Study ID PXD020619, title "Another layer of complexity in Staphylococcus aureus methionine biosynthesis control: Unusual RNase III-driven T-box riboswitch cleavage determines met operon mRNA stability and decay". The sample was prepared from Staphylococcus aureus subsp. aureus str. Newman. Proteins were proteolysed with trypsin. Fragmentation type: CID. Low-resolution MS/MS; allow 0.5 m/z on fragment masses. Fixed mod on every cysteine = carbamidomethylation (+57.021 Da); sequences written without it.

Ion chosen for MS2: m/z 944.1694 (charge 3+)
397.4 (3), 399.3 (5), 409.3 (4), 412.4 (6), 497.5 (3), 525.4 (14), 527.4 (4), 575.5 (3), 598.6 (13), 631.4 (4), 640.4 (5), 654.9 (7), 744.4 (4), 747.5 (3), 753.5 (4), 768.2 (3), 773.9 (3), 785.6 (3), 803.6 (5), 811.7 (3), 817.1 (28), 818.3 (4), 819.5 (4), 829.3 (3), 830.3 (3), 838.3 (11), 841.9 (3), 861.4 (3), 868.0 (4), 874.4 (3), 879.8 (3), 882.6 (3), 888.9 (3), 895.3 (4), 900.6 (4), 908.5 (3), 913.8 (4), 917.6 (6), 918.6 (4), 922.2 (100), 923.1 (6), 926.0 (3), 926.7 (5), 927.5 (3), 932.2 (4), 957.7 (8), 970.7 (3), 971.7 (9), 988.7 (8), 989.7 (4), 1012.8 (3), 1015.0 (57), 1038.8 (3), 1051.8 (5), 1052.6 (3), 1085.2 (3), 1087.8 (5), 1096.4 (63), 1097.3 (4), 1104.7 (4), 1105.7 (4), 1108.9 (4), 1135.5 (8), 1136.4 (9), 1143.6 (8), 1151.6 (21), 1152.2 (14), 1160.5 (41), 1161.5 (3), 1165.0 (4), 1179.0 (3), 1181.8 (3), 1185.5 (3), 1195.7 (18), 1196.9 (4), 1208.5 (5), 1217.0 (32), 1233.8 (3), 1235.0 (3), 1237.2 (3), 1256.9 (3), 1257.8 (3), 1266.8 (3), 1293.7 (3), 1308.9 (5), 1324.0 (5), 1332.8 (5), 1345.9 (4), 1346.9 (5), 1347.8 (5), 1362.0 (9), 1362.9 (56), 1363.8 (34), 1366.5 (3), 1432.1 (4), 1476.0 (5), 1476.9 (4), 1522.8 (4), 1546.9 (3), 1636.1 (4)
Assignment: ALDVIQYNAPLPNILPESEIIENHK
Estimated probability: 99%
Alternatives: nothing close
Modifications: none
Mass error: -1.7 ppm
Intensity explained: 52%
Bond coverage: 12 of 24
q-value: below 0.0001
Organism: Staphylococcus aureus
Measured neutral mass: 2829.486 Da
Matched peaks: b(4) 399.3, y(4) 527.4, y(10)^2 598.6, y(6) 753.5, b(7) 803.6, y(14)^2 817.1, y(7) 882.6, b(8)-17 900.6, b(8) 917.6, b(8) isotope 918.6, y(16)^2 922.2, y(17)^2 957.7, b(9)-17 971.7, b(9) 988.7, b(9) isotope 989.7, y(18)^2 1015.0, y(19)^2 or b(20)^2 1096.4, b(21)-18^2 1143.6, y(20)^2 1160.5, y(10) 1195.7, y(21)^2 1217.0, y(11) 1308.9, y(23)^2 1324.0, b(14) 1522.8, b(15) 1636.1